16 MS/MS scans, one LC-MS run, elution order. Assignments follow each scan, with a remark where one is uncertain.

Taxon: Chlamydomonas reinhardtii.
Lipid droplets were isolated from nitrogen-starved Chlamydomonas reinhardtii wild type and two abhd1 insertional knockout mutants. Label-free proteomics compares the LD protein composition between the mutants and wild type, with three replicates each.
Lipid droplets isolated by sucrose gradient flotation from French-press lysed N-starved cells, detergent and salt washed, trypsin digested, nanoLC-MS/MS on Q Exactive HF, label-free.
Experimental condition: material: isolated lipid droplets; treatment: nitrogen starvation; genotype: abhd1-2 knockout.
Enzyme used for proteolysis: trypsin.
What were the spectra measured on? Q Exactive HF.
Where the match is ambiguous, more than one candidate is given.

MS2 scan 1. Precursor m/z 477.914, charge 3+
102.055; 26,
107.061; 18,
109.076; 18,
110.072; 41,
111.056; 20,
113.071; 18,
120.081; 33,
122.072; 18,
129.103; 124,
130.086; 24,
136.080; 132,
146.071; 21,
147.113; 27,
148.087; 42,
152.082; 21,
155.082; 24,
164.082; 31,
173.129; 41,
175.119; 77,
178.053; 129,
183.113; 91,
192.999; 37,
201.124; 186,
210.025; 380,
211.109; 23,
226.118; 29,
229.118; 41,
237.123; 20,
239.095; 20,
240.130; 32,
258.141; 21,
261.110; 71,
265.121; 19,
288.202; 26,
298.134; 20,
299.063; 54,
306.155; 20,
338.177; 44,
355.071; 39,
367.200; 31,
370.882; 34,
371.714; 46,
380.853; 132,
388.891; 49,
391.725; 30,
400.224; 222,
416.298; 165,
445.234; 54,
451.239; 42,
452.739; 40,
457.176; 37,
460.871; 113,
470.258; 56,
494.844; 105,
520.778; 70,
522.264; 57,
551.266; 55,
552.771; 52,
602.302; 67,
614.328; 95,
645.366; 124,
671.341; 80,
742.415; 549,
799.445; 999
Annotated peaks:
102.055 → a1
129.103 → y1-H2O
130.086 → y1-NH3
147.113 → y1
155.082 → internal GP
201.124 → a2
211.109 → b2-H2O
229.118 → b2
371.714 → y7^2+
400.224 → y8^2+
416.298 → y3
520.778 → y11-CH4SO^2+
552.771 → y11^2+
602.302 → y12^2+
645.366 → y6
742.415 → y7
799.445 → y8
Putative peptide: EVVTGM[Oxidation]GPGGDLRK [high, 99%]
Modified residues: oxidation on M6 | Bonds covered: 7 of 13 | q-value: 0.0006 | Protein match: Uncharacterized protein (CHLRE_09g390282v5, A0A2K3DE33)

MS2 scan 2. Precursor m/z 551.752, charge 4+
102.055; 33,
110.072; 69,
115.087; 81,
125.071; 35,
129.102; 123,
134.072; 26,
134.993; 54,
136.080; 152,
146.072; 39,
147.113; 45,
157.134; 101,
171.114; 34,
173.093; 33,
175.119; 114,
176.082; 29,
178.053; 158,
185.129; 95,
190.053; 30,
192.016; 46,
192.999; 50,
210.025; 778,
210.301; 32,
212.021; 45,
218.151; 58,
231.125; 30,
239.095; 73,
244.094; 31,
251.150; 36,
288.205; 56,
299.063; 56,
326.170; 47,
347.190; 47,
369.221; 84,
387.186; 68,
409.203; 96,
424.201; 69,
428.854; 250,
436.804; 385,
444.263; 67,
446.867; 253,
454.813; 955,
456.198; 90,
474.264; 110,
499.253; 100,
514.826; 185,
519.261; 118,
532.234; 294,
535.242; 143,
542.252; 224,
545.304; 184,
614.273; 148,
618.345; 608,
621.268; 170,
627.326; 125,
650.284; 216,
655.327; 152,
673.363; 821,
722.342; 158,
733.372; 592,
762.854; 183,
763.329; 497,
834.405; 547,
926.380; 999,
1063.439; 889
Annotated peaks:
102.055 → immonium E
110.072 → immonium H
115.087 → a2
125.071 → b2-H2O
175.119 → y1
519.261 → y4
532.234 → y8^2+
650.284 → y15^3+
763.329 → y6
926.380 → y7
1063.439 → y8
Putative peptide: AALAEC[Carbamidomethyl]M[Oxidation]KHIHYEDENTR [fairly high, 90%]
Modified residues: carbamidomethylation on C6 and oxidation on M7 | Bonds covered: 6 of 17 | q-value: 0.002 | Protein match: Terpene cyclase/mutase family member (CHLRE_01g011100v5, A0A2K3E5J2)

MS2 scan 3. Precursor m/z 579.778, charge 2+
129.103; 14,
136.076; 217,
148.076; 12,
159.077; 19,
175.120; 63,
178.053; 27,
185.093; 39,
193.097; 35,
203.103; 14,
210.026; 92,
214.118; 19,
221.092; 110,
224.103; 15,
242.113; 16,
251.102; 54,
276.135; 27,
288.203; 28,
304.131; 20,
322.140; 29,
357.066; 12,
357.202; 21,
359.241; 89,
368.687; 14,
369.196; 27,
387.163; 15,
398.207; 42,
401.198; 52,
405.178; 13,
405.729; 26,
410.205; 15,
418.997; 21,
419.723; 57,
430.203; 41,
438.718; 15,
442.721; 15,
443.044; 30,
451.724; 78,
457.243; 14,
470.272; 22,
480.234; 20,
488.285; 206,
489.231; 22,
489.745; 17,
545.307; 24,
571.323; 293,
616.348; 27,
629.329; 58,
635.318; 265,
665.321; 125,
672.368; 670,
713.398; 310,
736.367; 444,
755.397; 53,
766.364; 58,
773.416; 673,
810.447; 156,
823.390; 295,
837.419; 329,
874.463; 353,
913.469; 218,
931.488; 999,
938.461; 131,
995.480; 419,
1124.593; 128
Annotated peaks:
136.076 → immonium Y
175.120 → y1
193.097 → a2
221.092 → b2
288.203 → y2
304.131 → b3-H2O
322.140 → b3
359.241 → y3
368.687 → y6^2+
405.178 → b4-H2O
410.205 → y7-H2O^2+
470.272 → y4-H2O
488.285 → y4
571.323 → y5-CH4SO
635.318 → y5
672.368 → y6-CH4SO
736.367 → y6
773.416 → y7-CH4SO
837.419 → y7
874.463 → y8-CH4SO
931.488 → y9-CH4SO
938.461 → y8
995.480 → y9
Putative peptide: YGTTTM[Oxidation]EALR [high, 99%]
Modified residues: oxidation on M6 | Bonds covered: 9 of 9 | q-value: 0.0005 | Protein match: Uncharacterized protein (CHLRE_11g467535v5, A8JF47)

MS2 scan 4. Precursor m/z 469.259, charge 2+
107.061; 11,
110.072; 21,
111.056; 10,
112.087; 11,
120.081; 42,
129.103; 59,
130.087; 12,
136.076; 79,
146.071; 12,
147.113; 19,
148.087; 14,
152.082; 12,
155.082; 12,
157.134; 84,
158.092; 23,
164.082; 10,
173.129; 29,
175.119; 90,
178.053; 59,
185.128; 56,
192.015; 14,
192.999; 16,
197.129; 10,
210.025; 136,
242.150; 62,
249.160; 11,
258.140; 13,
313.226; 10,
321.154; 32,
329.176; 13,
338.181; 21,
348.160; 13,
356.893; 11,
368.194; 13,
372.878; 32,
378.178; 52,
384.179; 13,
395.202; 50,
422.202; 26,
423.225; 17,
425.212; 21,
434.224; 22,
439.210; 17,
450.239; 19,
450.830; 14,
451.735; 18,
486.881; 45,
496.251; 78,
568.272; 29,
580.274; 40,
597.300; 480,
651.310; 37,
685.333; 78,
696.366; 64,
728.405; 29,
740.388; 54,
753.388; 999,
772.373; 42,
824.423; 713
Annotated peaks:
112.087 → immonium R-NH3
136.076 → immonium Y
157.134 → a2
158.092 → y1-NH3
175.119 → y1
185.128 → b2
242.150 → b3
321.154 → y2-NH3
338.181 → y2
368.194 → y7-H2O^2+
378.178 → y3-NH3
395.202 → y3
496.251 → y4
580.274 → y5-NH3
597.300 → y5
696.366 → y6
753.388 → y7
824.423 → y8
Putative peptide: LAGVTTGYR [high, 99%]
Modified residues: none | Bonds covered: 8 of 8 | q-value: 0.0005 | Protein match: Uncharacterized protein (CHLRE_06g308750v5, A0A2K3DRI3)

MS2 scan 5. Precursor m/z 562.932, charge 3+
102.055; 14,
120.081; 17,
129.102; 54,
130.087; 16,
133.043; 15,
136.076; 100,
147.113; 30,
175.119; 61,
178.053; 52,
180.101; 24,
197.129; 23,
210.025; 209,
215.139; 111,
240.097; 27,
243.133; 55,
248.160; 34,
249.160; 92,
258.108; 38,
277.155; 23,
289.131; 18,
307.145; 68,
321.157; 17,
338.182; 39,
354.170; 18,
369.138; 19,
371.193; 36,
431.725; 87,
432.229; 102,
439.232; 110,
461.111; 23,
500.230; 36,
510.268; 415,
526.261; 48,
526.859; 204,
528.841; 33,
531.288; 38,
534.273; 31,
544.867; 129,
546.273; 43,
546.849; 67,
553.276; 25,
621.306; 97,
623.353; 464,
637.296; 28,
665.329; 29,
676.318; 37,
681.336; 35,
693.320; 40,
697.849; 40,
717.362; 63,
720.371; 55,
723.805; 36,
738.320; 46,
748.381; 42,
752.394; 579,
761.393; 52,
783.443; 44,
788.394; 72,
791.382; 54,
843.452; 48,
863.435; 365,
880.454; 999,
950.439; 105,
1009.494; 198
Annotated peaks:
129.102 → y1-H2O
130.087 → y1-NH3
133.043 → immonium C(cam)
136.076 → immonium Y
147.113 → y1
249.160 → a2
277.155 → b2
307.145 → y2
534.273 → y4
621.306 → y5
720.371 → y6
950.439 → y8
Putative peptide: LYTAC[Carbamidomethyl]KDDVSNLC[Carbamidomethyl]K [fairly high, 90%]
Modified residues: carbamidomethylation on C5 and carbamidomethylation on C13 | Bonds covered: 7 of 13 | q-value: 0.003 | Protein match: Golgi apparatus protein 1 (CHLRE_01g005050v5, A8JFZ2)
Likely interfering peptide: LEQEIATYR (2+, m/z 561.79): y1 175.119, b2 243.133, y2 338.182, b3 371.193, y3 439.232, y4 510.268, y5 623.353, y6 752.394, y7 880.454, y8 1009.494

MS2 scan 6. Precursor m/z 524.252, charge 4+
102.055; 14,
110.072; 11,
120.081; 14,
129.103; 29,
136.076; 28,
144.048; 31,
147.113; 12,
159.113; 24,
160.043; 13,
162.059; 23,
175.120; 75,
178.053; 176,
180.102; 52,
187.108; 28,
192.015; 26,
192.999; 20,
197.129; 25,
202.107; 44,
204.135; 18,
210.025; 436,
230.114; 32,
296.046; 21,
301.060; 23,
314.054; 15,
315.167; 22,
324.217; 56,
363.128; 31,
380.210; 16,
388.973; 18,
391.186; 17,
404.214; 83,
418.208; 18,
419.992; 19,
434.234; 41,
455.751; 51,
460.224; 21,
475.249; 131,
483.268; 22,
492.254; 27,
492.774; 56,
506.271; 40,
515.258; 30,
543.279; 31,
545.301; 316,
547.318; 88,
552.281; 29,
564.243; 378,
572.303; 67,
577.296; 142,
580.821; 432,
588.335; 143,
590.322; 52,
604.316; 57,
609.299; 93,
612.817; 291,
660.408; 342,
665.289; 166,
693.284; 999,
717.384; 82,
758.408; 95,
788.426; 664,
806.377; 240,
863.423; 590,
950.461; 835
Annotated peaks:
102.055 → a1
110.072 → immonium H
136.076 → immonium Y
175.120 → y1
543.279 → y8-H2O^2+
552.281 → y8^2+
564.243 → b4
577.296 → y9-CH4SO^2+
609.299 → y9^2+
665.289 → a5
693.284 → b5
806.377 → b6
Putative peptide: ERYDEIANEM[Oxidation]RHM[Oxidation]LVR [fairly high, 90%]
Modified residues: oxidation on M10 and oxidation on M13 | Bonds covered: 6 of 15 | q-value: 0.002

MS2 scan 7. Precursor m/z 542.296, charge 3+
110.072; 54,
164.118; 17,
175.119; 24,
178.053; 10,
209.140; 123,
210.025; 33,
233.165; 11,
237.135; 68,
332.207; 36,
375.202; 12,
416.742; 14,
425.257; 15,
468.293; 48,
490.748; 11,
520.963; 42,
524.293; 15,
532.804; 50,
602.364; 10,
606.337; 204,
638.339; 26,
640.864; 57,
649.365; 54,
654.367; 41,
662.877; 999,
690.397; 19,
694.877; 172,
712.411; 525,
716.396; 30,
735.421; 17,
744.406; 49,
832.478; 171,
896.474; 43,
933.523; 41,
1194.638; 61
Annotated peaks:
110.072 → immonium H
175.119 → y1
209.140 → a2
237.135 → b2
332.207 → b3-H2O
468.293 → y4-CH4SO
520.963 → parent-CH4SO^3+
606.337 → y10-CH4SO^2+
638.339 → y10^2+
662.877 → y11-CH4SO^2+
694.877 → y11^2+
712.411 → y12-CH4SO^2+
744.406 → y12^2+
896.474 → y7-NH3
Putative peptide: HVIFNTPQRPLM[Oxidation]R [fairly high, 90%]
Modified residues: oxidation on M12 | Bonds covered: 4 of 12 | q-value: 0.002

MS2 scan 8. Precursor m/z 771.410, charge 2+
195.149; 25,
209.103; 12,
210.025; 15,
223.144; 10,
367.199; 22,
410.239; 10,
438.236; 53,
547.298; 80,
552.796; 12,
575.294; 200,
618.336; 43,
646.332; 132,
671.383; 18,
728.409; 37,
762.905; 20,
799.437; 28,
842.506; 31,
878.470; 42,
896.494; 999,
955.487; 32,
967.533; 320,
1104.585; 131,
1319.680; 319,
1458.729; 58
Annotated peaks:
547.298 → b10-H2O^2+
646.332 → y5
671.383 → b6
762.905 → parent-NH3^2+
799.437 → b7
878.470 → b8-H2O
896.494 → b8
Putative peptide: RSVEAKQPQSQQR [medium, 75%]

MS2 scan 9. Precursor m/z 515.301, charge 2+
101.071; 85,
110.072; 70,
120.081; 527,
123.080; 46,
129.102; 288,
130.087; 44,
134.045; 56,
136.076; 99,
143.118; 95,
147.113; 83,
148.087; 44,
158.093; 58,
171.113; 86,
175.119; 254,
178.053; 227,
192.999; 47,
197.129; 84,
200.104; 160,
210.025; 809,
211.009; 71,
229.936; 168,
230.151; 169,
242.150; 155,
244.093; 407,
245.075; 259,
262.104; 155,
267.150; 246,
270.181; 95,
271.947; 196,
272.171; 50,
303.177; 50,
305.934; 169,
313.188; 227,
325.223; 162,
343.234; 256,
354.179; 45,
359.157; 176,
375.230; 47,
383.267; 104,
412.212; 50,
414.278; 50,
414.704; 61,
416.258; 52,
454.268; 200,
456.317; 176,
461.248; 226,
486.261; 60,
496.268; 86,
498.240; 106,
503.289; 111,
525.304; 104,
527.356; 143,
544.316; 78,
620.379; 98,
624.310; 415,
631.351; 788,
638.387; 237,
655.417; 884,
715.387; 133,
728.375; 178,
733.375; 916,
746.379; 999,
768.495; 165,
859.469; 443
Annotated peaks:
101.071 → immonium Q
134.045 → y1
230.151 → b2
244.093 → y2-H2O
245.075 → y2-NH3
262.104 → y2
313.188 → internal IAQ
325.223 → b3-H2O
343.234 → b3
456.317 → b4
527.356 → b5
638.387 → b6-NH3
655.417 → b6
768.495 → b7
Putative peptide: TKIIAQIQD [high, 99%]
Modified residues: none | Bonds covered: 7 of 8 | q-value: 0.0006 | Protein match: YdbS-like PH domain-containing protein (CHLRE_01g025350v5, A0A2K3E6F2)

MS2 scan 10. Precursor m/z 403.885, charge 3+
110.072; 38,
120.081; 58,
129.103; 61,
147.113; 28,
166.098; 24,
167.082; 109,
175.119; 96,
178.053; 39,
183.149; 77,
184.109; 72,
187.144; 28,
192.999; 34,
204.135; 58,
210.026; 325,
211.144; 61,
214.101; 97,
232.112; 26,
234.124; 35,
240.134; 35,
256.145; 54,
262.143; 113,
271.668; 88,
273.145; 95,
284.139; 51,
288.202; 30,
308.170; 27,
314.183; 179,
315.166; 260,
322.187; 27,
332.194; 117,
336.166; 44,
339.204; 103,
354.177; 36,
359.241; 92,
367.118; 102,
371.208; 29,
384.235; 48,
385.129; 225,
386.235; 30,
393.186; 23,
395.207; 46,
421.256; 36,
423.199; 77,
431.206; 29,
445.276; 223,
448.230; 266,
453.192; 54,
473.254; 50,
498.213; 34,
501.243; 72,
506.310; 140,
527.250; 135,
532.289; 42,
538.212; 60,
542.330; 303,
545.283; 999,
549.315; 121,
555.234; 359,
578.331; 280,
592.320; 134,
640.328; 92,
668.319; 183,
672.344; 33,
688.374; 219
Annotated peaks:
110.072 → immonium H
129.103 → y1-H2O
147.113 → y1
204.135 → y2
271.668 → y5^2+
308.170 → internal HLG
314.183 → y3-H2O
315.166 → y3-NH3
332.194 → y3
339.204 → internal PIQ
367.118 → b3-H2O
385.129 → b3
395.207 → internal SHLG
421.256 → internal HLGL
445.276 → y4
498.213 → b4
542.330 → y5
555.234 → b5
640.328 → a6
668.319 → b6
Putative peptide: C[Carbamidomethyl]SHLGLPIQGK [high, 99%]
Modified residues: carbamidomethylation on C1 | Bonds covered: 8 of 10 | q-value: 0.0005 | Protein match: Uncharacterized protein (CHLRE_02g093650v5, A8I9I9)

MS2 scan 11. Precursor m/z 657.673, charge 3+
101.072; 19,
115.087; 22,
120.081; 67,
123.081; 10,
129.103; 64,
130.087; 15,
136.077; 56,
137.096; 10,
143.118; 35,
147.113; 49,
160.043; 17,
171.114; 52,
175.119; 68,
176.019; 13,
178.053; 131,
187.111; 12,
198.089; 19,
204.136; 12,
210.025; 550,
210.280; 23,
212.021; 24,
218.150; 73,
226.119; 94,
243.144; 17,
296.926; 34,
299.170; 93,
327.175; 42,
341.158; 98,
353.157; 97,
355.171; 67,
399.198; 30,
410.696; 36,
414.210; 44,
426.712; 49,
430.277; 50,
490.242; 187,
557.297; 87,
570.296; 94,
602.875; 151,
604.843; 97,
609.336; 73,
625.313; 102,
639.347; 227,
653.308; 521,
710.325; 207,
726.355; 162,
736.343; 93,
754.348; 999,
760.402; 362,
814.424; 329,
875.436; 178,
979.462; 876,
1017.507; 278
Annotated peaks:
101.072 → immonium Q
120.081 → immonium F
129.103 → y1-H2O
130.087 → y1-NH3
136.077 → immonium Y
147.113 → y1
218.150 → y2
226.119 → internal PQ
490.242 → b4
609.336 → y11^2+
625.313 → a5
653.308 → b5
726.355 → a6
736.343 → b6-H2O
754.348 → b6
979.462 → b8
Putative peptide: RDFAYTPQISM[Oxidation]KDAIAK [fairly high, 90%]
Modified residues: oxidation on M11 | Bonds covered: 6 of 16 | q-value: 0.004 | Protein match: 3-beta hydroxysteroid dehydrogenase/isomerase domain-containing protein (CHLRE_12g518650v5, A8J664)

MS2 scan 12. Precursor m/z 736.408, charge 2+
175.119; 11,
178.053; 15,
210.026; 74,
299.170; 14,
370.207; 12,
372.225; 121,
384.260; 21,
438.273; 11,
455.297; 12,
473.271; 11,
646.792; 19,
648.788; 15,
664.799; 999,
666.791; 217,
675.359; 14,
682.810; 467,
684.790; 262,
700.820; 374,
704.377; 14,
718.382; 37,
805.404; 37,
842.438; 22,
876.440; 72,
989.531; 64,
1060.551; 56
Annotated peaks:
299.170 → b4
372.225 → y4
473.271 → y5
718.382 → y8
805.404 → y9
876.440 → y10
989.531 → y11
1060.551 → y12
Putative peptide: LGAGLALASSSATPGAK [fairly high, 90%]
Modified residues: none | Bonds covered: 8 of 16 | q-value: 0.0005 | Protein match: Uncharacterized protein (CHLRE_09g416800v5, A8J525)

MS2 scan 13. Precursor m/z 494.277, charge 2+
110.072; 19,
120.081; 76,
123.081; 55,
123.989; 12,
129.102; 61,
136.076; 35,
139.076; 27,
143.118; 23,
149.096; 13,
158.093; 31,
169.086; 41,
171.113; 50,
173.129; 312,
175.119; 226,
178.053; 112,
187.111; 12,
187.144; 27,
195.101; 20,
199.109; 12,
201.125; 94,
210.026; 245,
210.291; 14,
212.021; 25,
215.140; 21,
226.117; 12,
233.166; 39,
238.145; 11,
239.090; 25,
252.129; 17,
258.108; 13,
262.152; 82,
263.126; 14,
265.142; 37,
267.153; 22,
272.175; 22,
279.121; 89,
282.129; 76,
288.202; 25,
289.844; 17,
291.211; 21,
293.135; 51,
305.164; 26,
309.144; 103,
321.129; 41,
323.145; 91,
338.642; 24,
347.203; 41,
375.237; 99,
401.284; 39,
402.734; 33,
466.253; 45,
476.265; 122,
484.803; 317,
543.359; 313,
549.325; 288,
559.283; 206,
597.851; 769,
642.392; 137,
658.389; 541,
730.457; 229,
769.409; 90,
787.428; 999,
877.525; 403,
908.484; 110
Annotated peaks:
158.093 → y1-NH3
173.129 → a2
175.119 → y1
201.125 → b2
258.108 → internal DAA
288.202 → y2
401.284 → y3
543.359 → y5
658.389 → y6
769.409 → y7-H2O
787.428 → y7
Putative peptide: SLEDAALLR [high, 99%]
Modified residues: none | Bonds covered: 6 of 8 | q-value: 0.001

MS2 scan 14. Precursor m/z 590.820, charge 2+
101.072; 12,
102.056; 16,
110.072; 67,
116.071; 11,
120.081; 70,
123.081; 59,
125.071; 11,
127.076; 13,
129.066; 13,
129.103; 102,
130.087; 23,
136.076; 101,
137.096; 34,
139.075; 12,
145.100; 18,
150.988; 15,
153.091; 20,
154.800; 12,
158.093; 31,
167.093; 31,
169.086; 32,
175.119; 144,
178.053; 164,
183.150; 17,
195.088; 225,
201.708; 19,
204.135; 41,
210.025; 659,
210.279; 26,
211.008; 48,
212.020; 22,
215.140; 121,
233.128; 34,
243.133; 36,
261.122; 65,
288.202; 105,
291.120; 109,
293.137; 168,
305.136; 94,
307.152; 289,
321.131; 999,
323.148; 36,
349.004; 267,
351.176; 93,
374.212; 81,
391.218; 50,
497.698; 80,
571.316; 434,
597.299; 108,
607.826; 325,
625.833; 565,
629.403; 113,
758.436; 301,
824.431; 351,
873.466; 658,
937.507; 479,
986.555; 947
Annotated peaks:
102.056 → immonium E
110.072 → immonium H
158.093 → y1-NH3
167.093 → a2
175.119 → y1
195.088 → b2
288.202 → y2
629.403 → y5
758.436 → y6
873.466 → y7
986.555 → y8
Putative peptide: GHLDEVLELR [high, 99%]
Modified residues: none | Bonds covered: 6 of 9 | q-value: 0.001

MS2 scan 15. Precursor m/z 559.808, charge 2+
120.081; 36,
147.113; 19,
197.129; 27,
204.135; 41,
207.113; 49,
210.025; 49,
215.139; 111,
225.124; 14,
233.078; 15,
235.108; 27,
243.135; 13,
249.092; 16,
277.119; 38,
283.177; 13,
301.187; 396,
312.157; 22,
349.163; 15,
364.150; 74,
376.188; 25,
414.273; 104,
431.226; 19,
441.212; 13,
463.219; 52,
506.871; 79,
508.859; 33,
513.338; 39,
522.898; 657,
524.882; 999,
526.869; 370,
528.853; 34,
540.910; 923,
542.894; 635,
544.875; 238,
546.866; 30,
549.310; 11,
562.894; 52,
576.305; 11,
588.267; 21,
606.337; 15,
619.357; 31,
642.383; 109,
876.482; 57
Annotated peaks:
120.081 → immonium F
147.113 → y1
204.135 → y2
215.139 → a2
225.124 → b2-H2O
243.135 → b2
283.177 → y3-H2O
301.187 → y3
312.157 → b3-H2O
414.273 → y4
513.338 → y5
588.267 → b5-H2O
642.383 → y6
876.482 → y8
Putative peptide: ELSFEVLPGK [high, 99%]
Modified residues: none | Bonds covered: 7 of 9 | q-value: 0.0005 | Protein match: ABC transporter domain-containing protein (CHLRE_15g637761v5, A0A2K3CWL4)

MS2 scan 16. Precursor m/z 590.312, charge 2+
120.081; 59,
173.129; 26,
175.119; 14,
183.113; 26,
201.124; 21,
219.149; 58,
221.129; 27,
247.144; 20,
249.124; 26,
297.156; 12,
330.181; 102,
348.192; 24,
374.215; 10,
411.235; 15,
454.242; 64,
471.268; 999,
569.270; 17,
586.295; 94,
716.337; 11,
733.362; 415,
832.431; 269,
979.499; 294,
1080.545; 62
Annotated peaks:
120.081 → immonium F
173.129 → a2
175.119 → y1
183.113 → b2-H2O
201.124 → b2
219.149 → internal FV-CO
221.129 → internal TF-CO
247.144 → internal FV
249.124 → internal TF
297.156 → internal PAGA
330.181 → b3-H2O
348.192 → b3
374.215 → y4
454.242 → y5-NH3
471.268 → y5
569.270 → y6-NH3
586.295 → y6
716.337 → y7-NH3
733.362 → y7
832.431 → y8
979.499 → y9
1080.545 → y10
Putative peptide: VTFVFDPAGAR [high, 99%]
Modified residues: none | Bonds covered: 8 of 10 | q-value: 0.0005 | Protein match: DUF1365-domain-containing protein (CHLRE_06g269300v5, A0A2K3DN87)